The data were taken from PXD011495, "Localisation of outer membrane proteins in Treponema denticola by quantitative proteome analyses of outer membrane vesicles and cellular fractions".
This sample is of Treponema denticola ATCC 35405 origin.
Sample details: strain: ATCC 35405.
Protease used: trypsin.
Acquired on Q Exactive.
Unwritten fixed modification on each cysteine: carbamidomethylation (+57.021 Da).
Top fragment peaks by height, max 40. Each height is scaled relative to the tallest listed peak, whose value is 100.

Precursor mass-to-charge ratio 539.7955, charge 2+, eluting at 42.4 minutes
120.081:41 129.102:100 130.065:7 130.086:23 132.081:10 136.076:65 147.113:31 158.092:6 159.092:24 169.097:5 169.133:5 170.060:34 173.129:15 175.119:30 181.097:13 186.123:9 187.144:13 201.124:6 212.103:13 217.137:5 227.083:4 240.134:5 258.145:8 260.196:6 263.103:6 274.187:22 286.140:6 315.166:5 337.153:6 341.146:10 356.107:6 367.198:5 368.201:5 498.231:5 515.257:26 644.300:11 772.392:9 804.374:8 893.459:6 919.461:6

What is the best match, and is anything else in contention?
GKEEDFLIK (90%)

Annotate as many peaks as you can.
imm F	120.081
y1-H2O	129.102
y1-NH3	130.086
y1	147.113
b2-NH3	169.097
b2	186.123
y2	260.196
b3	315.166
y7	893.459